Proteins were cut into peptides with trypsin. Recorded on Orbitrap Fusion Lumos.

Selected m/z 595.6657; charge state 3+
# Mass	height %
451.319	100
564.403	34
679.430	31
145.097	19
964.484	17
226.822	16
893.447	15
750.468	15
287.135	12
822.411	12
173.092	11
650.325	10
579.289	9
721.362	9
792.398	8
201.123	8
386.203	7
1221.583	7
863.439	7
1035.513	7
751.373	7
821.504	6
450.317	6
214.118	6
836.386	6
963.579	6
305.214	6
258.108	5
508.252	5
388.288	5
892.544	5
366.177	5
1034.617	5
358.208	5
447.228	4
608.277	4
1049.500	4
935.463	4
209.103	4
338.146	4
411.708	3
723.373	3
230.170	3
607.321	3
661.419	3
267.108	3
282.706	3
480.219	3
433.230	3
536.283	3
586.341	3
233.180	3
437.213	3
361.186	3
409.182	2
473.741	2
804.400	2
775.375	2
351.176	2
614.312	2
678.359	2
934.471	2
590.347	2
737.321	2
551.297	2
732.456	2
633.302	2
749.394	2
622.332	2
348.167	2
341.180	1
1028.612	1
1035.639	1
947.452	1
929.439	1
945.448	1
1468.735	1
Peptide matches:
1. TANVVEHAAAAADLK(tmtpro) | 0.99
Molecular formula: C71[13C]7H130N20[15N]2O25 | Calculated mass: 1783.9753 Da | Error: -0.0 ppm | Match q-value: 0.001 | Protein match: Electron transfer flavoprotein subunit alpha (etfA, Q6MRQ3) | Precursor neutral mass: 1783.975 Da | Residues whose order the peaks leave open: T1-A2, V5-E6
Peak labels:
451.319	y1
564.403	y2
282.706	y2++
679.430	y3
750.468	y4
821.504	y5
892.544	y6
963.579	y7
1034.617	y8
586.341	y9++
173.092	b2
287.135	b3
386.203	b4
614.312	b6
751.373	b7
822.411	b8
411.708	b8++
893.447	b9
447.228	b9++
964.484	b10
1035.513	b11
1221.583	b13
661.419	y3-H2O
732.456	y4-H2O
804.400	b8-H2O
947.452	b10-NH3
473.741	b10-H2O++
145.097	a2
358.208	a4
723.373	a7
209.103	int(HA)
214.118	int(NV)
258.108	int(AAD)
267.108	int(EH)
338.146	int(EHA)
348.167	int(VEH-H2O)
351.176	int(HAAA)
366.177	int(VEH)
409.182	int(EHAA)
437.213	int(VEHA)
305.214	intact tag